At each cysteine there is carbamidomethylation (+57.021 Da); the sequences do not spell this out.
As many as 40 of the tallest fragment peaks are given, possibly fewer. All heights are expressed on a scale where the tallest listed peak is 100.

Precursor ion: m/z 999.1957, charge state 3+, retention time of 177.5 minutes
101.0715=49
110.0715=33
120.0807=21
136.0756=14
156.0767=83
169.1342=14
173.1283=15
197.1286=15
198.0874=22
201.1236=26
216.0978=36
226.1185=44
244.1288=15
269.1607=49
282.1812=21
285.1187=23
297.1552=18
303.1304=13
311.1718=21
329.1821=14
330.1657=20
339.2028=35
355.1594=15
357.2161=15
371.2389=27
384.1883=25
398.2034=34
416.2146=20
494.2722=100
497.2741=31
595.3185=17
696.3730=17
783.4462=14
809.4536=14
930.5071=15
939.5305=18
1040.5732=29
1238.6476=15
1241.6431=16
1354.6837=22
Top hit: LSQSVIDGVTVLGGQFHDYGLLTTPQLH
P(correct): 0.90
Chemical formula: C135H211N35O42 | Calculated monoisotopic mass: 2994.5451 Da | Bonds covered: 9 of 27 | Source protein: Phosphoacetylglucosamine mutase (PGM3, O95394) | Residues: 136-163
Assignments: 101.0715 = imm. Q | 110.0715 = imm. H | 120.0807 = imm. F | 136.0756 = imm. Y | 156.0767 = y(1) | 173.1283 = a(2) | 198.0874 = int SQ-H2O | 201.1236 = b(2) | 216.0978 = int SQ | 226.1185 = int PQ | 269.1607 = y(2) | 285.1187 = int SQS-H2O | 303.1304 = int SQS | 311.1718 = b(3)-H2O | 329.1821 = b(3) | 339.2028 = int PQL | 357.2161 = int GVTV | 398.2034 = b(4)-H2O | 416.2146 = b(4) | 494.2722 = y(4) | 497.2741 = b(5)-H2O | 595.3185 = y(5) | 696.3730 = y(6) | 809.4536 = y(7)

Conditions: The sample material stems from Homo sapiens. Sample conditions: material: breast tumour tissue (FFPE) spiked with super-SILAC mix. Method used for fragmentation: HCD.